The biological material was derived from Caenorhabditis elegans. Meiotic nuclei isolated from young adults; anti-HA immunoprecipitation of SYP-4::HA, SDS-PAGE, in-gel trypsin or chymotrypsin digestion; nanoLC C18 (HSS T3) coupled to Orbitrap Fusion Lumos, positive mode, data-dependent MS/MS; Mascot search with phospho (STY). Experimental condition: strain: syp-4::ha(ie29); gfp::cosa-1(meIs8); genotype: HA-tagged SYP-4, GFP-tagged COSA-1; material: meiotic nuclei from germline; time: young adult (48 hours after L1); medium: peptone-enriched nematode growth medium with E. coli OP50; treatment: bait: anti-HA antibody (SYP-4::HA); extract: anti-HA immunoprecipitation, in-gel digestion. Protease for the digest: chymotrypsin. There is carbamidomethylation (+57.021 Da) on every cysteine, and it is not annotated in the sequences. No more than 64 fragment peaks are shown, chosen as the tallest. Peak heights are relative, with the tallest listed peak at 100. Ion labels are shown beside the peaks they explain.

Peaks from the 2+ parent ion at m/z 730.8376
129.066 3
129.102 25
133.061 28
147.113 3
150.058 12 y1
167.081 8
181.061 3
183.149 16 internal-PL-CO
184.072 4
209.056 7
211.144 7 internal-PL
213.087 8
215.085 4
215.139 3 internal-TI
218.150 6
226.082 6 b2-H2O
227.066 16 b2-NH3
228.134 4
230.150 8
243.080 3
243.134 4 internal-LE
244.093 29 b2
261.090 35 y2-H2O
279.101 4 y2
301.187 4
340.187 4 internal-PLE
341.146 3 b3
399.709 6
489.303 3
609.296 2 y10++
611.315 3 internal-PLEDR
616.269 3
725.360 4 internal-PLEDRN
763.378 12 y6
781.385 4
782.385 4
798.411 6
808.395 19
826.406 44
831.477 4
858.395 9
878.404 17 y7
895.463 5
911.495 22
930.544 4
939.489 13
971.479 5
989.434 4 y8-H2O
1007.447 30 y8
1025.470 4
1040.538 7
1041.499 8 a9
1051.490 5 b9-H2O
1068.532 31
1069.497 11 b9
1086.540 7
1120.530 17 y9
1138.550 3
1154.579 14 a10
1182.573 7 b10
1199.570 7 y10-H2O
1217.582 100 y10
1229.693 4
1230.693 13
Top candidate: DQPLEDRNTIEM
Est. probability: 99%
Could also be: -
Error: -0.5 ppm; Matched intensity: 53%; Backbone bonds with an ion: 8 of 11; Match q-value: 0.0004; Protein match: Nucleolar GTP-binding protein 1 (nog-1, O44411); Protein positions: 228-239; Protein's organism: Caenorhabditis elegans; Termini: one end was not made by the enzyme; Order not fixed by the main ion series: D1-Q2, R7-T9